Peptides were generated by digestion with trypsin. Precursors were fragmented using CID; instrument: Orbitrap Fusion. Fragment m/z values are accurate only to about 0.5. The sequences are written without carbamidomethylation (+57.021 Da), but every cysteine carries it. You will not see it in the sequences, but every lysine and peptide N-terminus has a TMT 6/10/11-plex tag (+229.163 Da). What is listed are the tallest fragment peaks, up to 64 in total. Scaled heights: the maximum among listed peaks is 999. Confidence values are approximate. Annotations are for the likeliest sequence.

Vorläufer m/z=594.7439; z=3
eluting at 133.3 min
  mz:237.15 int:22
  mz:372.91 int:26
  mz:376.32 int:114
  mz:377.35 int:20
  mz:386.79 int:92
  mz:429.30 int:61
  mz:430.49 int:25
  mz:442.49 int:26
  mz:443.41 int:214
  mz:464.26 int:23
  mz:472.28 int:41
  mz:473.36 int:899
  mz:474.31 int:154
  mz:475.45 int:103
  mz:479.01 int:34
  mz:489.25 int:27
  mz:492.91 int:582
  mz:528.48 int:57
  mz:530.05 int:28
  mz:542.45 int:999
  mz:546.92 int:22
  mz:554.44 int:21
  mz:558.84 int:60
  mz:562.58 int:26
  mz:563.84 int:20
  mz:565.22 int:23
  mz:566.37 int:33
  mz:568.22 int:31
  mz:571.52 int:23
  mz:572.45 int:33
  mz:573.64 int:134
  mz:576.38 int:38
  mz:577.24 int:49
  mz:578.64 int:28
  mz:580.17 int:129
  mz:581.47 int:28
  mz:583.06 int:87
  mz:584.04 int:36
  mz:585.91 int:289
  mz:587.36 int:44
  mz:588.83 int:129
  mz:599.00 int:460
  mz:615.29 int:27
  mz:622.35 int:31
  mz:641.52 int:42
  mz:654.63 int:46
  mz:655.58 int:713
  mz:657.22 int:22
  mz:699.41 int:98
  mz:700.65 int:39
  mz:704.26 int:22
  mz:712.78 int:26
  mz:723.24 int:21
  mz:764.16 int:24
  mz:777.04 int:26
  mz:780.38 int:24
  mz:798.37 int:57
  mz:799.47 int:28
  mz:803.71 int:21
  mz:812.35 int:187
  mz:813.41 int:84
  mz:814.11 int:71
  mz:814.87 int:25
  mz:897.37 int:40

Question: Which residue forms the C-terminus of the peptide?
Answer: K (lysine).

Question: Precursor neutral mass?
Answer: Using (m/z − 1.00728) × 3, the mass is 1781.210 Da.

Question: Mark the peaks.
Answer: 542.45: b6++, 473.36: y2, 655.58: b8++, 492.91: b5++, 443.41: b4++, 474.31: y2 isotope, 588.83: p-H2O+++, 376.32: y1, 699.41: y4, 386.79: b3++, 587.36: b1, 377.35: y1 isotope

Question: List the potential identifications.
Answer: KNAIVVLIPK [very high, 99%]

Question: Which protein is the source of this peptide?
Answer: Exosome complex exonuclease RRP44 (DIS3, Q9Y2L1), residues 857 to 866.